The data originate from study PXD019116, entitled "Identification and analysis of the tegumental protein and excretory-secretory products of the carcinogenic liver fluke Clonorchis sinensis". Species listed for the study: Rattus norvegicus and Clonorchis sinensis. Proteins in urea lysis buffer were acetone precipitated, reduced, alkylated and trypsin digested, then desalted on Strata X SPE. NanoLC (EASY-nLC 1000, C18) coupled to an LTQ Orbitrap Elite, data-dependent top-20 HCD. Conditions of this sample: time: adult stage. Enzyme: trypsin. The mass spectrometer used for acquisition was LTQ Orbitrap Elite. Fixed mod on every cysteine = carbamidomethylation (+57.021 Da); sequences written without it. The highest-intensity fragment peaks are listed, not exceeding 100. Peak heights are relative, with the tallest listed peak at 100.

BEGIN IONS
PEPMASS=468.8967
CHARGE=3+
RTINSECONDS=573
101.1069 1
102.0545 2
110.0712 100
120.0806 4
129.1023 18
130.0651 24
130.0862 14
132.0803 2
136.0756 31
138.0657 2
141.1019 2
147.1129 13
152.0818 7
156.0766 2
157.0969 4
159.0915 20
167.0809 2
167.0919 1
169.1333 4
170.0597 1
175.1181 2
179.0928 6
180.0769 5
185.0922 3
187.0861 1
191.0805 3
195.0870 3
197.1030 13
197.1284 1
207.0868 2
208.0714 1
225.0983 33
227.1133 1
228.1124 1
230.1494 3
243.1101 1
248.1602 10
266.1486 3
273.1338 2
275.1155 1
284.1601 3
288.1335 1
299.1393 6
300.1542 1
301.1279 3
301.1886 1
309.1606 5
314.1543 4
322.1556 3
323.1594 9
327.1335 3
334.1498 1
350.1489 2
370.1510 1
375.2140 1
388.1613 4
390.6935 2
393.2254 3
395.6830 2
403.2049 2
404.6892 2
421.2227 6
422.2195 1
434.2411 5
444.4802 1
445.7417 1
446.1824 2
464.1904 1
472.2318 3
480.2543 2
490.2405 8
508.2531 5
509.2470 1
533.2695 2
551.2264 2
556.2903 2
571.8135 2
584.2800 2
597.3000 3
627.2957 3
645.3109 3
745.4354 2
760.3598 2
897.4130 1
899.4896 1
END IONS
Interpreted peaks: 147.1129 (y1); 248.1602 (y2); 434.2411 (y3); 597.3000 (y4); 760.3598 (y5); 897.4130 (y6); 225.0983 (b2); 322.1556 (b3); 421.2227 (b4); 508.2531 (b5); 645.3109 (b6); 323.1594 (b6(2+)); 404.6892 (b7(2+)); 129.1023 (y1-H2O); 130.0862 (y1-NH3); 230.1494 (y2-H2O); 533.2695 (y8-H2O(2+)); 207.0868 (b2-H2O); 403.2049 (b4-H2O); 490.2405 (b5-H2O); 627.2957 (b6-H2O); 314.1543 (b6-H2O(2+)); 395.6830 (b7-H2O(2+)); 197.1030 (a2); 393.2254 (a4); 480.2543 (a5); 157.0969 (int SP-CO); 167.0809 (int SP-H2O); 169.1333 (int PV-CO); 185.0922 (int SP); 197.1284 (int PV); 266.1486 (int SPV-H2O); 273.1338 (int HY-CO); 284.1601 (int SPV); 288.1335 (int WT); 299.1393 (int YY-CO); 301.1279 (int HY); 327.1335 (int YY); 350.1489 (int YW); 370.1510 (int SHY-H2O); 388.1613 (int SHY); 464.1904 (int HYY); 551.2264 (int SHYY); 584.2800 (int PVSHY); 101.1069 (imm K); 110.0712 (imm H); 136.0756 (imm Y); 159.0915 (imm W)
Suggested sequence: HSPVSHYYWTK
Conf.: 0.99
Monoisotopic mass: 1403.6622 Da
Share of listed intensity explained: 78%
Backbone bonds with an ion: 9 of 10
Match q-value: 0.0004
Protein: Regulator of microtubule dynamics protein 1 (CSKR_105347, A0A8T1MPV4)
Position in protein: 107-117
Taxon: Clonorchis sinensis
Residues the ladder does not order: H1-S2